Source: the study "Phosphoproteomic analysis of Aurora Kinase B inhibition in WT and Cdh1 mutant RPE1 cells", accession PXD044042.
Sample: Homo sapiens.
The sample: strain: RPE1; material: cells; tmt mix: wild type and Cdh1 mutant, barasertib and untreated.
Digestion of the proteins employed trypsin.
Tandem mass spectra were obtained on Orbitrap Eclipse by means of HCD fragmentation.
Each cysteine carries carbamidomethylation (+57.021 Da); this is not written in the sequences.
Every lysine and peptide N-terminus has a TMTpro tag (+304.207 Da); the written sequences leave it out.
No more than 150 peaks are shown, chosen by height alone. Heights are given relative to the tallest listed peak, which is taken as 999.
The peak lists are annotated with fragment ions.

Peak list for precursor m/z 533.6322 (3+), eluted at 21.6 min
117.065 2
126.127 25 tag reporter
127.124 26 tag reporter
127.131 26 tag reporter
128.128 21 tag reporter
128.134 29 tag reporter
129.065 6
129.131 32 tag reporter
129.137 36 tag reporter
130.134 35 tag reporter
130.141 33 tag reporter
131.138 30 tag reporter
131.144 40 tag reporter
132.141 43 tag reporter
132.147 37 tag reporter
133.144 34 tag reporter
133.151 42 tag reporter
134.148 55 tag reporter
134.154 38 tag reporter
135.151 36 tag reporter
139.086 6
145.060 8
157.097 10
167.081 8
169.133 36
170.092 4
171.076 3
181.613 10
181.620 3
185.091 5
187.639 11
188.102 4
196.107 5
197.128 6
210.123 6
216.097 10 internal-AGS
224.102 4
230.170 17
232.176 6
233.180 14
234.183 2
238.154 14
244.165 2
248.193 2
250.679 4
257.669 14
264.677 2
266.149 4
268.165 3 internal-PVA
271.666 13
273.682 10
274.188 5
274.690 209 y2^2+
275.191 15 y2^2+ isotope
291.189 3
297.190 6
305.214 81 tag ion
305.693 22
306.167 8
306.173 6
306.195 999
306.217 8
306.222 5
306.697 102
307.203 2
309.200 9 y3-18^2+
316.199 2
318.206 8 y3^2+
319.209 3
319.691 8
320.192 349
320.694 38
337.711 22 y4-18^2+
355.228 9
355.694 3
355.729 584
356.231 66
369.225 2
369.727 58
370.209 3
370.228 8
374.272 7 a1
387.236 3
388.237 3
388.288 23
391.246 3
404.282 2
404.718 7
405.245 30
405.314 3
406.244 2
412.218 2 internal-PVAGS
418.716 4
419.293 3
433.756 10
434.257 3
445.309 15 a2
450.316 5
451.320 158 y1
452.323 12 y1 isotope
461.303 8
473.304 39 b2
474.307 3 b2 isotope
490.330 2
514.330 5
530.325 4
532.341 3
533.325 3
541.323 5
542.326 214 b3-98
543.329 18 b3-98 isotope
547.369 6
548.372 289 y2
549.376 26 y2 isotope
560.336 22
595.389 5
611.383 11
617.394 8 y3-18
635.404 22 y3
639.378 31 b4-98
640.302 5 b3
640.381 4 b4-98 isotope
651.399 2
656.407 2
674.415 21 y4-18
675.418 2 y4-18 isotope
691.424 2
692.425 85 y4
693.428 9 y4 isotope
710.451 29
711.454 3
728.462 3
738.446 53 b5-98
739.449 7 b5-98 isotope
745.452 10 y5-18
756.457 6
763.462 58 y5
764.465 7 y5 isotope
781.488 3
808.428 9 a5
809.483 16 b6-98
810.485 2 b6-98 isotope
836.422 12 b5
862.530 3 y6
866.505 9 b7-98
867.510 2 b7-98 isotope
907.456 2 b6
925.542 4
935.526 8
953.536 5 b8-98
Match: PAS[Phospho]PVAGSPK
Match probability: 0.99
PTMs: phosphorylation on S3; Formula: C56[13C]14H118N13[15N]4O22P; Theoretical neutral mass: 1597.8726 Da; Precursor error: +1.4 ppm; Explained intensity: 44%; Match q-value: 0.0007; From protein: Bifunctional coenzyme A synthase (COASY, Q13057); Position in protein: 176-185